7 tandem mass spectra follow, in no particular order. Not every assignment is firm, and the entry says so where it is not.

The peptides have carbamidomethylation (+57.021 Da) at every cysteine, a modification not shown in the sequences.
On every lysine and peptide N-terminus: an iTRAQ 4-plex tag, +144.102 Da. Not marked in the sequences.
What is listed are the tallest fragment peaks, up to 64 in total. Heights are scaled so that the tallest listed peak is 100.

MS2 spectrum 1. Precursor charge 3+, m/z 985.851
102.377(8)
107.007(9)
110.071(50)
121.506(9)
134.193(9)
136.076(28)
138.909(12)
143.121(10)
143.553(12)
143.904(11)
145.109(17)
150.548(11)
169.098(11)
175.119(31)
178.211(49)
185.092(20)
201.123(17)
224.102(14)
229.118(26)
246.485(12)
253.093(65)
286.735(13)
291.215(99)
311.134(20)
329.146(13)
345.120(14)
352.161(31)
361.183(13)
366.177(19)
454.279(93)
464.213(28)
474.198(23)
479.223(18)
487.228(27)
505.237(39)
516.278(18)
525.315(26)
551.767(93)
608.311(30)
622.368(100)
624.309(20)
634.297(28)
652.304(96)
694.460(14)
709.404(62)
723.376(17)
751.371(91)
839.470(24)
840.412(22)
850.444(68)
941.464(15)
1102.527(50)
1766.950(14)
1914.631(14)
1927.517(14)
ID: TDGSFVVHDIPSGSYVVEVISPAYK with an M+1 precursor [0.99]
Fragment annotation: y4 (622.368) | y1 (291.215) | b5 (652.304) | y2 (454.279) | b9²⁺ (551.767) | b6 (751.371) | b7 (850.444) | int HD (253.093) | y5 (709.404) | b9 (1102.527) | imm. H (110.071) | b4 (505.237) | int VHD (352.161) | b10²⁺ (608.311) | b5-H2O (634.297) | imm. Y (136.076) | b4-H2O (487.228) | int DI (229.118) | y3 (525.315) | int PS (185.092) | a5 (624.309) | int HDI (366.177) | intact tag (145.109) | a6 (723.376) | int IS (201.123) | int PSGS (329.146) | b2 (361.183) | int PA (169.098)

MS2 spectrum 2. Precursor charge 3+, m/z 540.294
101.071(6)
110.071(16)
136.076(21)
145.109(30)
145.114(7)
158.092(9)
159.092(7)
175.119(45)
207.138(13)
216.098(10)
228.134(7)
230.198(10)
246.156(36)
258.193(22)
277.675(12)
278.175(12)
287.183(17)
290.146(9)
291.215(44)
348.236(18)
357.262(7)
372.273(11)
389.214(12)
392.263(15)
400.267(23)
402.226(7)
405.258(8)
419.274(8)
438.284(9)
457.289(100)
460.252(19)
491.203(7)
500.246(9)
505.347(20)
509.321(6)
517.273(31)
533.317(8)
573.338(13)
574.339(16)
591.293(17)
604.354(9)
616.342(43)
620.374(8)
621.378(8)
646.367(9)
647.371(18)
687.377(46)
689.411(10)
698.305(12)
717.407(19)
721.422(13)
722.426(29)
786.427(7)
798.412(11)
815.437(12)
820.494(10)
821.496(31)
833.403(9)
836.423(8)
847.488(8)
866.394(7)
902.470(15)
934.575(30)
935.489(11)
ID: AAIGPYSQAVQVDR [0.99]
Fragment annotation: b4 (457.289) | y6 (687.377) | y1 (175.119) | y5 (616.342) | y4 (517.273) | intact tag (145.109) | b3 (400.267) | imm. Y (136.076) | b6 (717.407) | b2 (287.183) | y8 (902.470) | y3 (389.214) | y7 (815.437) | a3 (372.273) | y7-NH3 (798.412) | a6 (689.411) | int SQ (216.098) | y4-NH3 (500.246) | y1-NH3 (158.092) | y2 (290.146) | b7-H2O (786.427) | int VQ (228.134) | imm. Q (101.071)

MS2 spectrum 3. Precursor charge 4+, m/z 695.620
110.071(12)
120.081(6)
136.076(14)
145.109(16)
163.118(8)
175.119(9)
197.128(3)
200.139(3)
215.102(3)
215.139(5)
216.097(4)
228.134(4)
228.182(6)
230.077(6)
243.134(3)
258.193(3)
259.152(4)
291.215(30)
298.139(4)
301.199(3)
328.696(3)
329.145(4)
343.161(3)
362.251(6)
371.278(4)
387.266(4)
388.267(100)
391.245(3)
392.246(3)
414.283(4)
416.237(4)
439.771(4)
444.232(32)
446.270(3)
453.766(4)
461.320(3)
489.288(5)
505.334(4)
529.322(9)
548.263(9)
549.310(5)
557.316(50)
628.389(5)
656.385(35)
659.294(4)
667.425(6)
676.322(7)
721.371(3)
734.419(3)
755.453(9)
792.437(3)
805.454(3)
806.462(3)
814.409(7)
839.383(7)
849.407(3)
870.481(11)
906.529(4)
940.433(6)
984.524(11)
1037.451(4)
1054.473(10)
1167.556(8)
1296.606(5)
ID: unassigned

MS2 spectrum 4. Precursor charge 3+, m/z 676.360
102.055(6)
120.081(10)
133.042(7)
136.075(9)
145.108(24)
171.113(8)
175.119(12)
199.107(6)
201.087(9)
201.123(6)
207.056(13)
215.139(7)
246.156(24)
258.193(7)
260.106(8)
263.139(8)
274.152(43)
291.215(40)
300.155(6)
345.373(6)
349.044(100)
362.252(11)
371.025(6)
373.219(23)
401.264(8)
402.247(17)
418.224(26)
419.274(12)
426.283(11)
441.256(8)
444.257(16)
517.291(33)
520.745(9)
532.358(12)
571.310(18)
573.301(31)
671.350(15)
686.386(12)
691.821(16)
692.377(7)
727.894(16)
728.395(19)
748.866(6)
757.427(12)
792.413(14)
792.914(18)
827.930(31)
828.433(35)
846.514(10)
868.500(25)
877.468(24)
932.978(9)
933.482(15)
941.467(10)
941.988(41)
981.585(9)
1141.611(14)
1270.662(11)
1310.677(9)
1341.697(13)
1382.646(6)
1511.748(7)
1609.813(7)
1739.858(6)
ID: not identified

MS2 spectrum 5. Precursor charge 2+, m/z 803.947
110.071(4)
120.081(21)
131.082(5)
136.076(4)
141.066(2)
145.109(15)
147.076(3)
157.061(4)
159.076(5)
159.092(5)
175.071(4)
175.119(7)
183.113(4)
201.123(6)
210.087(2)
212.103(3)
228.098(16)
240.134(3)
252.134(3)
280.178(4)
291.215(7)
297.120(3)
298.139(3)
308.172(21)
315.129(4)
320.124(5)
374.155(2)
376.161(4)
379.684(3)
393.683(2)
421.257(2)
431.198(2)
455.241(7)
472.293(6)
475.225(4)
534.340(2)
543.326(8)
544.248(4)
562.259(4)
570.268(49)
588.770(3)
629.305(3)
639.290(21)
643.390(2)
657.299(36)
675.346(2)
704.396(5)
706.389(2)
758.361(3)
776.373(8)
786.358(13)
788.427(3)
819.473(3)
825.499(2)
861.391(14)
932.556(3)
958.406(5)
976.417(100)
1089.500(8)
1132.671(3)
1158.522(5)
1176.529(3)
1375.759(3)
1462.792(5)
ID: SNESLLITVLW[Dioxidation]R [0.40]
Fragment annotation: intact tag (145.109) | y1 (175.119) | imm. W (159.092) | y2-NH3 (376.161) | b4 (562.259) | b3 (475.225) | b4-H2O (544.248) | y9 (1132.671) | y7 (932.556) | y6 (819.473) | b6 (788.427) | y11 (1375.759) | b5 (675.346) | y5 (706.389)

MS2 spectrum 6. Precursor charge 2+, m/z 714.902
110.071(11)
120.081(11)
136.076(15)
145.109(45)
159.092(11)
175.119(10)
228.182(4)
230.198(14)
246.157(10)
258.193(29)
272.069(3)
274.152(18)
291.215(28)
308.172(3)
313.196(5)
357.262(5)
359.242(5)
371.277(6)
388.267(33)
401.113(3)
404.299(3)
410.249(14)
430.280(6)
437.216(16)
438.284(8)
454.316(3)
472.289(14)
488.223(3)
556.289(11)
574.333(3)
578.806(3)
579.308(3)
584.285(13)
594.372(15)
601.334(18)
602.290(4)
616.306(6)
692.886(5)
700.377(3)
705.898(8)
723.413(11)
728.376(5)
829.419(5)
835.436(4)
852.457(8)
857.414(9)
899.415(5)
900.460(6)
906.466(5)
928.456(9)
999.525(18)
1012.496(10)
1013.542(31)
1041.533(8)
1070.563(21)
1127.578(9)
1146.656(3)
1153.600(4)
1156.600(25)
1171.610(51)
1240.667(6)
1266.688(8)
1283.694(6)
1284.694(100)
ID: LTAFEEAIPK, carrying a sodium ion in place of a proton (+21.982 Da) at an undetermined site [0.90]
Fragment annotation: y9 (1171.610) | intact tag (145.109) | y2 (388.267) | a8 (1013.542) | b1 (258.193) | y1 (291.215) | y8 (1070.563) | y7 (999.525) | a1 (230.198) | imm. F (120.081) | b7 (928.456) | b6 (857.414) | b8 (1041.533) | prec-H2O²⁺ (705.898) | y6 (852.457) | b3 (430.280) | a7 (900.460) | a6 (829.419) | b5 (728.376) | b2 (359.242) | y6-NH3 (835.436) | y9-H2O (1153.600) | a5 (700.377)

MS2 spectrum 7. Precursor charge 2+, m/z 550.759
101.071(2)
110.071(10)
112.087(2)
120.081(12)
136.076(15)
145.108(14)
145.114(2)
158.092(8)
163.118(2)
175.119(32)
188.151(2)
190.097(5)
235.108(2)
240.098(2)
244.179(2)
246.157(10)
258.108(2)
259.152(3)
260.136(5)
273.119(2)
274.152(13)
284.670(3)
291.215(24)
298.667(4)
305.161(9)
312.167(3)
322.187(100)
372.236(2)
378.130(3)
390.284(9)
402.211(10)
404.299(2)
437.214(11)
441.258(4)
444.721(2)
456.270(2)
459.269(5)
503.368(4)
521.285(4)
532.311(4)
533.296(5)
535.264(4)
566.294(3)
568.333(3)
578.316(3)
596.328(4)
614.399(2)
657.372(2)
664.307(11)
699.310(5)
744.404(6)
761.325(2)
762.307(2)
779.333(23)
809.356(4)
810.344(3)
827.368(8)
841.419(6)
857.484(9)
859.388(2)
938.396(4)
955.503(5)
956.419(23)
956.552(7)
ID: EQFN[Deamidated]DFR [0.98]
Fragment annotation: y2 (322.187) | y1 (175.119) | b5 (779.333) | intact tag (145.108) | b1 (274.152) | imm. F (120.081) | y3 (437.214) | b4 (664.307) | b2 (402.211) | a1 (246.157) | y2-NH3 (305.161) | y1-NH3 (158.092) | y6 (827.368) | y5 (699.310) | a3 (521.285) | y6-H2O (809.356) | y6-NH3 (810.344) | int FN[Deamidated]D (378.130) | imm. R-NH3 (112.087) | imm. Q (101.071) | b5-H2O (761.325) | b5-NH3 (762.307)

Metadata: Biological source: Mus musculus. Sample conditions: material: sperm; itraq mix: Cmtm4 knockout and wild type. Digestion: trypsin. The instrument was Q Exactive.